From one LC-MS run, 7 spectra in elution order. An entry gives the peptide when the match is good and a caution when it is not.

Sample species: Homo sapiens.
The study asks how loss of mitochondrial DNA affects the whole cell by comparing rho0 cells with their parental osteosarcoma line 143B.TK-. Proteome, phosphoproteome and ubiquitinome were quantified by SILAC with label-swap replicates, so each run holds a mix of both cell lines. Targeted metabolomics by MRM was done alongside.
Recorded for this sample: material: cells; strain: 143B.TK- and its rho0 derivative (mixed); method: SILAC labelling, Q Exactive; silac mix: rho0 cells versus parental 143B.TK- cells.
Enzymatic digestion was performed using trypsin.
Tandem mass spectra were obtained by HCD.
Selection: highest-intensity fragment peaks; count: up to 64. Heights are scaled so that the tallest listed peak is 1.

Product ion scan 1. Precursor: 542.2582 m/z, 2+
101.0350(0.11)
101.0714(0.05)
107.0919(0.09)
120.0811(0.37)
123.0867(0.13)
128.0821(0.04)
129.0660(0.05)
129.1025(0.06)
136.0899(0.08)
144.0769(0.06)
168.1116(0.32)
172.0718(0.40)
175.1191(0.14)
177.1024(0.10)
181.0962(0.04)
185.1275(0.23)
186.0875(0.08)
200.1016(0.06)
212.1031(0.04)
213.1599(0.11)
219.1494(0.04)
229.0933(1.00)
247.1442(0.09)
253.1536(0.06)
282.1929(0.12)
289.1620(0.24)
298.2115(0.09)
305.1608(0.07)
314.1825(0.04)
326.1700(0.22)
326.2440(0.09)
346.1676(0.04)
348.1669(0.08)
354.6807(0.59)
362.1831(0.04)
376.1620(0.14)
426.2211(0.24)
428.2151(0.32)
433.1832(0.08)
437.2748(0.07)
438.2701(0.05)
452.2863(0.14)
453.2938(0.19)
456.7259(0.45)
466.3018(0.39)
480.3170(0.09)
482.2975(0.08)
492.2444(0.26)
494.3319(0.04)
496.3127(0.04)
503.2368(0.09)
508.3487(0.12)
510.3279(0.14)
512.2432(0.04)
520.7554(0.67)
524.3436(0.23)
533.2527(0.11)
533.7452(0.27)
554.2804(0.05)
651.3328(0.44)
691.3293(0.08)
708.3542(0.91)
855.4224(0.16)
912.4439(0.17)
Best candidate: [+43.0058]-GAGFGPQHNR (confidence 0.99)
Fragment matches: {"y1": 175.1191, "y2": 289.1620, "y3": 426.2211, "y4": 554.2804, "y5": 651.3328, "y5²⁺": 326.1700, "y6": 708.3542, "y6²⁺": 354.6807, "y7": 855.4224, "y7²⁺": 428.2151, "y8": 912.4439, "y8²⁺": 456.7259, "y9²⁺": 492.2444, "b1": 101.0350, "b2": 172.0718, "b3": 229.0933, "b4": 376.1620, "b5": 433.1832, "y6-NH3": 691.3293, "y6-NH3²⁺": 346.1676, "a2": 144.0769, "a4": 348.1669, "precursor-H2O²⁺": 533.2527, "precursor-NH3²⁺": 533.7452, "int. AG": 129.0660, "Q immonium": 101.0714, "F immonium": 120.0811}

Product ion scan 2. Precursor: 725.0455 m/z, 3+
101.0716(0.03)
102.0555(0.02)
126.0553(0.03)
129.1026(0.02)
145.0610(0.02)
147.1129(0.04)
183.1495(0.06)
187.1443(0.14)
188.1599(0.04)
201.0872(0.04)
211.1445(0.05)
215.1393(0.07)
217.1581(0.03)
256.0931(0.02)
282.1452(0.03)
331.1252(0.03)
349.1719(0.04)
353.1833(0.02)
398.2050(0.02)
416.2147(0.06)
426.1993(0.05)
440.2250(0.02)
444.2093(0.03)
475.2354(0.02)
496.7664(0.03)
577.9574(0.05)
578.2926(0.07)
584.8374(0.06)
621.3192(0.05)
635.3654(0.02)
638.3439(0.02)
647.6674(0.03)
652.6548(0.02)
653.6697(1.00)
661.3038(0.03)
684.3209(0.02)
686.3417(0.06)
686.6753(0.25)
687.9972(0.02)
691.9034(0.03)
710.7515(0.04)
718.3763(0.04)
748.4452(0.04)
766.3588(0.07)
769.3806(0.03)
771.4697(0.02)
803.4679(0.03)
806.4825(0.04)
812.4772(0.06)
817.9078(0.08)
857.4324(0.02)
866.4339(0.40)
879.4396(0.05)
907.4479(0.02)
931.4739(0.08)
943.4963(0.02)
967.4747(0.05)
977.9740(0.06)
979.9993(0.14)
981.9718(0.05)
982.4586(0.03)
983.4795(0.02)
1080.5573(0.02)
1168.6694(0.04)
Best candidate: TLPPATSTEPSVILSKSDSDK (confidence 0.90)
Fragment matches: {"y1": 147.1129, "y3": 349.1719, "y7": 766.3588, "y8": 879.4396, "y8²⁺": 440.2250, "y9²⁺": 496.7664, "y12²⁺": 638.3439, "y18²⁺": 931.4739, "y18³⁺": 621.3192, "y19²⁺": 979.9993, "y19³⁺": 653.6697, "b2": 215.1393, "y1-H2O": 129.1026, "a2": 187.1443, "E immonium": 102.0555}

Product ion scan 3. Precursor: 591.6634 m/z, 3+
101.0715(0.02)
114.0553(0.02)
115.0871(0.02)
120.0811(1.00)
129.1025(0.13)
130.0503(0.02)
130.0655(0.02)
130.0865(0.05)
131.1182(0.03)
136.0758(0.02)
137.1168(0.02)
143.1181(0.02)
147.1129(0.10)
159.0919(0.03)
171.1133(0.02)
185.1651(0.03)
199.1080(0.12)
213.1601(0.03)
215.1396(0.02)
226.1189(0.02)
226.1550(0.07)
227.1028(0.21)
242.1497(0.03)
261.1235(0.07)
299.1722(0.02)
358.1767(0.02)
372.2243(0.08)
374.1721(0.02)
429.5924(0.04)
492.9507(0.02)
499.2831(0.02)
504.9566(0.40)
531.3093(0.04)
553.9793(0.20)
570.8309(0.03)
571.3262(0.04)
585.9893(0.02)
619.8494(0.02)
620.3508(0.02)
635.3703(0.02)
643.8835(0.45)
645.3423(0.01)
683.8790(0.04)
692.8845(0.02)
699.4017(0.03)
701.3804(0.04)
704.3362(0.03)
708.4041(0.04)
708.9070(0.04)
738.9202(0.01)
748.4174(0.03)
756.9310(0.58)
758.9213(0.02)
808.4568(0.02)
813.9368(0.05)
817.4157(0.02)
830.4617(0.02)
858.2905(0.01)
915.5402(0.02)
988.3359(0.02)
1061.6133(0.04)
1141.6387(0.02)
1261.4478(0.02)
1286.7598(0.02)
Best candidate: [+42.0106]-AFPEPKPRPPELPQK (confidence 0.99)
Fragment matches: {"y1": 147.1129, "y3": 372.2243, "y7": 808.4568, "y9": 1061.6133, "y9²⁺": 531.3093, "y11": 1286.7598, "y11²⁺": 643.8835, "y12²⁺": 708.4041, "y13²⁺": 756.9310, "y13³⁺": 504.9566, "y14²⁺": 830.4617, "y14³⁺": 553.9793, "b1": 114.0553, "b2": 261.1235, "b3": 358.1767, "b12²⁺": 701.3804, "b14²⁺": 813.9368, "y1-H2O": 129.1025, "y1-NH3": 130.0865, "y11-NH3²⁺": 635.3703, "y12-H2O²⁺": 699.4017, "y13-NH3²⁺": 748.4174, "precursor-NH3³⁺": 585.9893, "int. PE-CO": 199.1080, "int. PQ": 226.1189, "int. PK": 226.1550, "int. PE": 227.1028, "int. FPE": 374.1721, "Q immonium": 101.0715, "F immonium": 120.0811, "y12²⁺ isotope": 708.9070}

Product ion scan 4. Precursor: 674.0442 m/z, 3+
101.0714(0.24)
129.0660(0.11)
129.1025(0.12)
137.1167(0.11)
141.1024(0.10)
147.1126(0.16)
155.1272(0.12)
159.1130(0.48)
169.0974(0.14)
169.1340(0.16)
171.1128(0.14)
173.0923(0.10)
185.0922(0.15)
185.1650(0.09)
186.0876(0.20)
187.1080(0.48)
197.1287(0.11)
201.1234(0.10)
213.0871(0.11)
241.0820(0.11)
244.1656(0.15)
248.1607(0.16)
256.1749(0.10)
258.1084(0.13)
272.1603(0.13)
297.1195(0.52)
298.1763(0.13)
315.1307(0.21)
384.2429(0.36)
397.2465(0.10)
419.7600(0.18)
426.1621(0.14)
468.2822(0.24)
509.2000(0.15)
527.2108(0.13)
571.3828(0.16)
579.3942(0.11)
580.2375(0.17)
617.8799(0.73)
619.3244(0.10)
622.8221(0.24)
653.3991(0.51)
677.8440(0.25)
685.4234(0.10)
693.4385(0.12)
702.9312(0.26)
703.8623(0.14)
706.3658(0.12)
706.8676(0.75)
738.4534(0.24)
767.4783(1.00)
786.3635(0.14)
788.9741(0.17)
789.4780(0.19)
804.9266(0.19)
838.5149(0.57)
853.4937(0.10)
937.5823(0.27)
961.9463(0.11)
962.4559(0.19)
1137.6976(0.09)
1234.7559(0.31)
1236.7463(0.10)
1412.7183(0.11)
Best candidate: Q[+0.9840]GQETAVAPSLVAPALNKPK (confidence 0.80) or QGQ[+0.9840]ETAVAPSLVAPALNKPK (confidence 0.20)
Fragment matches for the leading candidate: {"y1": 147.1126, "y2": 244.1656, "y7": 767.4783, "y7²⁺": 384.2429, "y8": 838.5149, "y8²⁺": 419.7600, "y9": 937.5823, "y11": 1137.6976, "y12": 1234.7559, "y12²⁺": 617.8799, "y13²⁺": 653.3991, "y14²⁺": 702.9312, "y15²⁺": 738.4534, "y16²⁺": 788.9741, "y17²⁺": 853.4937, "b3": 315.1307, "b8": 786.3635, "y1-H2O": 129.1025, "b3-H2O": 297.1195, "b4-H2O": 426.1621, "b5-H2O": 527.2108, "int. AP-CO": 141.1024, "int. AP": 169.0974, "int. AV": 171.1128, "int. TA": 173.0923, "int. PS": 185.0922, "int. GQ": 186.0876, "int. SL": 201.1234, "int. QE": 258.1084, "int. TAV": 272.1603, "int. PSL": 298.1763, "int. PSLV": 397.2465, "int. PSLVA": 468.2822, "Q immonium": 101.0714, "y16²⁺ isotope": 789.4780}

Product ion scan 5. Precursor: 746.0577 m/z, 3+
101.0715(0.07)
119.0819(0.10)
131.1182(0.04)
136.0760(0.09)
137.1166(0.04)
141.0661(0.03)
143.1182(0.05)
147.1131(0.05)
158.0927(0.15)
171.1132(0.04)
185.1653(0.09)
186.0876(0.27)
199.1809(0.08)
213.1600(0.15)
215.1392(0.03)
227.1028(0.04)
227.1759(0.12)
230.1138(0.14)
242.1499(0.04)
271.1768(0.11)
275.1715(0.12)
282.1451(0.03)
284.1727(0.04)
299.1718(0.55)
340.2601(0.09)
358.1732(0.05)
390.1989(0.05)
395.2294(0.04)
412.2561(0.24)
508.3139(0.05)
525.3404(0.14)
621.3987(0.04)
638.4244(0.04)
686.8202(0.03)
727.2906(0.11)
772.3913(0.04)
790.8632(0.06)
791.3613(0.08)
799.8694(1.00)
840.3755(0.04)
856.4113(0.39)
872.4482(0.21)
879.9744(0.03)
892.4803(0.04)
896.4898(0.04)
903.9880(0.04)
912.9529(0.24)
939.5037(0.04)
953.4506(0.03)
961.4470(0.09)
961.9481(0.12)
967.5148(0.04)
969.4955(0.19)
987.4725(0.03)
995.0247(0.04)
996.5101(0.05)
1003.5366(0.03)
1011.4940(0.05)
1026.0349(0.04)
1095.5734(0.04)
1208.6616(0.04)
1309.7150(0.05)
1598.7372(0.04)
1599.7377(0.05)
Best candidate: NALLLLPEEQQDPKQEN[+0.9840]GAK (confidence 0.99)
Fragment matches: {"y1": 147.1131, "y3": 275.1715, "y4": 390.1989, "y8": 872.4482, "y9": 987.4725, "y12²⁺": 686.8202, "y14": 1598.7372, "y14²⁺": 799.8694, "y15²⁺": 856.4113, "y16²⁺": 912.9529, "y17²⁺": 969.4955, "y18²⁺": 1026.0349, "b2": 186.0876, "b3": 299.1718, "b4": 412.2561, "b5": 525.3404, "b6": 638.4244, "y14-H2O²⁺": 790.8632, "y14-NH3²⁺": 791.3613, "b3-NH3": 282.1451, "b4-NH3": 395.2294, "b5-NH3": 508.3139, "b6-NH3": 621.3987, "a2": 158.0927, "a3": 271.1768, "int. LL-CO": 199.1809, "int. PE": 227.1028, "int. LL": 227.1759, "int. LLL": 340.2601, "int. PEEQQD": 727.2906, "Q immonium": 101.0715, "y14 isotope": 1599.7377}

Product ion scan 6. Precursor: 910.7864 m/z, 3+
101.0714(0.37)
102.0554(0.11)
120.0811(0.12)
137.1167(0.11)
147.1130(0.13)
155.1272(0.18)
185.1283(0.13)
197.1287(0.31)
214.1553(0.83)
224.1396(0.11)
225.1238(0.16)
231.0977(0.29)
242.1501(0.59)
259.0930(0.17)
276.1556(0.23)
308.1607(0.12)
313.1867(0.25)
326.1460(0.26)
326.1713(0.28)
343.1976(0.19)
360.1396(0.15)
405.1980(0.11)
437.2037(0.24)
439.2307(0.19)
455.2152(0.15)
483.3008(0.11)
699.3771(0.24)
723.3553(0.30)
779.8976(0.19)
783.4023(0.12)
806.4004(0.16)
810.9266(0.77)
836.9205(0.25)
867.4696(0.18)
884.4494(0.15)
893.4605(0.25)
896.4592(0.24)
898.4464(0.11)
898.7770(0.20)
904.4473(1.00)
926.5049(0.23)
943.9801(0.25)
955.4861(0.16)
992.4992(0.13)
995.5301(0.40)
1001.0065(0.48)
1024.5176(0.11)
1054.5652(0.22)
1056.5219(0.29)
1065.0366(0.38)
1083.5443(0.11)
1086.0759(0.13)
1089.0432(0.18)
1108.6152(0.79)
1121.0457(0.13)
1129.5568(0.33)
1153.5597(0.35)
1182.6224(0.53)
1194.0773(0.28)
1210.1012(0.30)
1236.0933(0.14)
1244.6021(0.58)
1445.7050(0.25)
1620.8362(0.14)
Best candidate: QLTEEQNTLNISFQQATHQLEEK isolated at M+1 (confidence 0.90)
Fragment matches: {"y1": 147.1130, "y2": 276.1556, "y3": 405.1980, "y6": 783.4023, "y7": 884.4494, "y8": 955.4861, "y9": 1083.5443, "y12": 1445.7050, "y12²⁺": 723.3553, "y13²⁺": 779.8976, "y14²⁺": 836.9205, "y15²⁺": 893.4605, "y16²⁺": 943.9801, "y17²⁺": 1001.0065, "y18²⁺": 1065.0366, "y19²⁺": 1129.5568, "y20²⁺": 1194.0773, "y21²⁺": 1244.6021, "b2": 242.1501, "b3": 343.1976, "y17-NH3²⁺": 992.4992, "y18-NH3²⁺": 1056.5219, "y19-NH3²⁺": 1121.0457, "y21-NH3²⁺": 1236.0933, "b2-H2O": 224.1396, "b2-NH3": 225.1238, "b3-NH3": 326.1713, "b4-NH3": 455.2152, "b10-H2O": 1153.5597, "a1": 101.0714, "a2": 214.1553, "precursor-H2O³⁺": 904.4473, "int. TE": 231.0977, "int. EE": 259.0930, "int. TEE": 360.1396, "E immonium": 102.0554, "F immonium": 120.0811}

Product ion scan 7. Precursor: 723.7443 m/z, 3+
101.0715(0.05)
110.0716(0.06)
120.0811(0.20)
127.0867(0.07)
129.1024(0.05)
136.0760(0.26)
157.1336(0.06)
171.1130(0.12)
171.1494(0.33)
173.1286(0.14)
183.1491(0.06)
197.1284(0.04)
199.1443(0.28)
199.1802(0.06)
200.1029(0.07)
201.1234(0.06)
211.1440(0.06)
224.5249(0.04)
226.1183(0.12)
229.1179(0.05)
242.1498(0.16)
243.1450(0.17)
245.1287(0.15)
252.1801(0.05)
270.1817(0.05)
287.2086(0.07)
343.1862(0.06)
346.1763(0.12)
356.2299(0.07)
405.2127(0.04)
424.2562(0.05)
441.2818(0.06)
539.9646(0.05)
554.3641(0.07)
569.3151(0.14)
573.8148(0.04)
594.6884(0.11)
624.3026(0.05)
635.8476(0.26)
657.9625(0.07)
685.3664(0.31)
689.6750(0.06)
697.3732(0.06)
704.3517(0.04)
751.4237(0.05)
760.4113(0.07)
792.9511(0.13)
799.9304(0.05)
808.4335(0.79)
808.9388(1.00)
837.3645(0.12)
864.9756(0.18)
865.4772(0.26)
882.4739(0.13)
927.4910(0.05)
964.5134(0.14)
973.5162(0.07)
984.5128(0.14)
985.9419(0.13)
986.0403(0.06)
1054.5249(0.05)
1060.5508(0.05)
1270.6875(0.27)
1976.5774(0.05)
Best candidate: [+43.0058]-VVAKLPFTPLSYIQGLSHR (confidence 0.85)
Fragment matches: {"y5": 569.3151, "y6": 697.3732, "y8": 973.5162, "y9": 1060.5508, "y11": 1270.6875, "y11²⁺": 635.8476, "y14²⁺": 808.4335, "y15²⁺": 864.9756, "b2": 242.1498, "b4": 441.2818, "b5": 554.3641, "b4-NH3": 424.2562, "int. PFT": 346.1763, "int. YIQ": 405.2127, "Q immonium": 101.0715, "H immonium": 110.0716, "F immonium": 120.0811, "Y immonium": 136.0760, "y14²⁺ isotope": 808.9388, "y15²⁺ isotope": 865.4772}